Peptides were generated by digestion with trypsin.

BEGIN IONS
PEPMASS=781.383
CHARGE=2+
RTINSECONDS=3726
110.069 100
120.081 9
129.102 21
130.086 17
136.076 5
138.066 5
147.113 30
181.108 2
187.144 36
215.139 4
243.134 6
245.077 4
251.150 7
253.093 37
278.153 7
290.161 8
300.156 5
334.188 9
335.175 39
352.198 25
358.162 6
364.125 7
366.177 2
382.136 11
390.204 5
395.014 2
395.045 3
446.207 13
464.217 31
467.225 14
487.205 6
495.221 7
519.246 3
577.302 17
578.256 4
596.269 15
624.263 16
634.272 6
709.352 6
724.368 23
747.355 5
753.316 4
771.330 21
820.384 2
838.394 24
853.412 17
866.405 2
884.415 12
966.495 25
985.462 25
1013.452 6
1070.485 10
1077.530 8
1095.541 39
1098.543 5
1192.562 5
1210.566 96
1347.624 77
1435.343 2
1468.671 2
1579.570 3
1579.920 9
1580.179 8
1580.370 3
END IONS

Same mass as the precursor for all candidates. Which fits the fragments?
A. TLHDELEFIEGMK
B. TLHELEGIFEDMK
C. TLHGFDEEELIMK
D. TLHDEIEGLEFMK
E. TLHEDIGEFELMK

A
Count the b and y ions that match: 19 for A, 6 for B, 6 for C, 14 for D and 10 for E.

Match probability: 99%
Assigned peaks: 110.069 [immonium H], 1210.566 [y(10)], 1347.624 [y(11)], 1095.541 [y(9)], 335.175 [y(3)], 253.093 [int HD], 187.144 [a(2)], 464.217 [y(4)], 147.113 [y(1)], 352.198 [b(3)], 985.462 [b(8)], 966.495 [y(8)], 838.394 [b(7)], 724.368 [y(6)], 129.102 [y(1)-H2O], 130.086 [y(1)-NH3], 853.412 [y(7)], 577.302 [y(5)], 596.269 [b(5)], 467.225 [b(4)], 446.207 [y(4)-H2O], 382.136 [int HDE], 120.081 [immonium F], 334.188 [b(3)-H2O], 1077.530 [y(9)-H2O], 278.153 [y(2)], 364.125 [int HDE-H2O], 251.150 [int LH], 495.221 [int LHDE], 243.134 [int EL], 709.352 [b(6)], 487.205 [int DELE], 358.162 [int DEL], 1192.562 [y(10)-H2O], 390.204 [int LEF], 300.156 [int IEG], 1098.543 [b(9)], 215.139 [b(2)], 578.256 [b(5)-H2O], 245.077 [int DE], 519.246 [int ELEF], 820.384 [b(7)-H2O], 366.177 [int LHD]